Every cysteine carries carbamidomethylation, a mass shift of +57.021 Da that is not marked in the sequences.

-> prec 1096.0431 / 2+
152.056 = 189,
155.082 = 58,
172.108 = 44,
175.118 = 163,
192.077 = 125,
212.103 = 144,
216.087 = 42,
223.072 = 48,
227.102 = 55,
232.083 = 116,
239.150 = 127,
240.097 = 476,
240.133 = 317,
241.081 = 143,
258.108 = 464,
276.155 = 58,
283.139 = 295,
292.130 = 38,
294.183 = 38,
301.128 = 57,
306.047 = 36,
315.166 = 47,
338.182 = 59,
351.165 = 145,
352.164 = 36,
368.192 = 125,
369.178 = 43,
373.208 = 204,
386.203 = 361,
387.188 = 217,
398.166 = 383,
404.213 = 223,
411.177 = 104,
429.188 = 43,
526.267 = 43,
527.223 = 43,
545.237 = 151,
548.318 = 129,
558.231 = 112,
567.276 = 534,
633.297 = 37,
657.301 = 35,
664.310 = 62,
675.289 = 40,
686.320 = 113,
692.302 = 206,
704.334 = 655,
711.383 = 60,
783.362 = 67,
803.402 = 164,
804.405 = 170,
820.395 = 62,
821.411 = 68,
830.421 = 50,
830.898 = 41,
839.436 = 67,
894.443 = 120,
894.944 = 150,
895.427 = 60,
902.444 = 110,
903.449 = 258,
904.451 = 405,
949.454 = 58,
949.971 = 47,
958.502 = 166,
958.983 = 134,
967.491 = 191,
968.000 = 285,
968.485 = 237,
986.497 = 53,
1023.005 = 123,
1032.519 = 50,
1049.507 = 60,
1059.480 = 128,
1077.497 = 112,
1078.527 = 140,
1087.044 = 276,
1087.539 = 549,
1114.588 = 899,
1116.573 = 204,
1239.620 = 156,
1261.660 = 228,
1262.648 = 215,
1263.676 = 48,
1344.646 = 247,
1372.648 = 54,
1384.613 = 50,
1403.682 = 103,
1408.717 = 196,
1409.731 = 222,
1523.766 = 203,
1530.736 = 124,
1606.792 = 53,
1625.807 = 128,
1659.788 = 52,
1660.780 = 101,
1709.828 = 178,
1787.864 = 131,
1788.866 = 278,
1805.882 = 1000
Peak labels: {"276.155": "y(2)+ +EK", "404.213": "y(3)+ +Q", "567.276": "y(4)+ +Y", "704.334": "y(5)+ +H", "803.402": "y(6)+ +V", "904.451": "y(7)+ +T", "1114.588": "y(9)+ +PL", "1261.660": "y(10)+ +F", "1408.717": "y(11)+ +F", "1523.766": "y(12)+ +D", "1805.882": "y(15)+ +PGQ", "903.449": "y(15)++", "967.491": "y(16)++ +K", "258.108": "b(2)+ +EQ", "386.203": "b(3)+ +K", "783.362": "b(7)+", "1077.497": "b(9)+ +FF", "1787.864": "b(15)+", "894.443": "b(15)++", "387.188": "y(3)-NH3+", "686.320": "y(5)-H2O+", "1788.866": "y(15)-NH3+", "958.983": "y(16)-NH3++", "240.097": "b(2)-H2O+", "241.081": "b(2)-NH3+", "368.192": "b(3)-H2O+", "369.178": "b(3)-NH3+", "1059.480": "b(9)-H2O+", "1606.792": "b(14)-H2O+", "949.454": "b(16)-H2O++", "1049.507": "a(9)+", "1087.044": "parent-H2O++", "1087.539": "parent-NH3++", "155.082": "int. PG", "283.139": "int. PGQ", "292.130": "int. YQ", "301.128": "int. HY", "338.182": "int. TVH", "398.166": "int. PGQD", "429.188": "int. HYQ", "545.237": "int. PGQDF", "548.318": "int. PLTVH", "558.231": "int. HYQE", "692.302": "int. PGQDFF", "711.383": "int. PLTVHY", "804.405": "y(6)+ 13C", "894.944": "b(15)++ 13C", "968.000": "y(16)++ 13C", "1409.731": "y(11)+ 13C"}
Peptide call: EQKPGQDFFPLTVHYQEK
Probability: 0.99
Alternatives: none
PTMs: none
Formula: C101H147N25O30
Calculated mass: 2190.0746 Da
Precursor error: -1.3 ppm
Share of listed intensity explained: 69%
Bond coverage: 12 of 17
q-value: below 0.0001
Species: Ruegeria pomeroyi
Observed mass: 2190.072 Da

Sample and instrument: The study covers Alteromonas macleodii and Ruegeria pomeroyi DSS-3. Experimental condition: strain: DSS-3; material: cells; medium: glucose + acetate. Proteins were subjected to digestion with trypsin. These spectra were measured on Orbitrap Fusion.